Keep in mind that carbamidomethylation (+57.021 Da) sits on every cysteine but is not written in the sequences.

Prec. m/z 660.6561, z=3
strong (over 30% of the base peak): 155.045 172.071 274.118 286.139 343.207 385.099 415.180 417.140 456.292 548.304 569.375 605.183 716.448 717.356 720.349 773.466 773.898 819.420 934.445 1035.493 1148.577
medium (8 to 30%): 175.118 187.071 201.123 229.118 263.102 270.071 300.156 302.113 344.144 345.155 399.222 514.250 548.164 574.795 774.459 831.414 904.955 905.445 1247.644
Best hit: GNFDIDAVLTDVGDGSEKK
Confidence: secure, 99%
Modifications: none | Molecular formula: C84H134N22O33 | Precursor mass error: -1.0 ppm | Share of listed intensity explained: 63% | Bond coverage: 11 of 18 | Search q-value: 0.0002 | Order taken from the database: G1-N2, D6-A7, G13-D14, G15-K19
Fragment assignments: 1148.577 (y11), 1035.493 (y10), 172.071 (b2), 720.349 (y7), 717.356 (y14²⁺), 819.420 (y8), 155.045 (b2-NH3), 286.139 (int. DAV), 934.445 (y9), 548.304 (y5), 417.140 (b4-NH3), 773.898 (y15²⁺), 415.180 (int. DIDA), 300.156 (int. IDA), 831.414 (y16²⁺), 229.118 (int. DI), 187.071 (int. DA), 1247.644 (y12), 399.222 (int. IDAV), 201.123 (int. DI-CO), 263.102 (int. FD), 574.795 (y11²⁺), 302.113 (b3-NH3), 904.955 (y17²⁺), 344.144 (int. DID)

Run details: The sample: material: salivary glands (mature females); extract: soluble protein, trypsin digest. Protease for the digest: trypsin. MS instrument: Q Exactive Plus.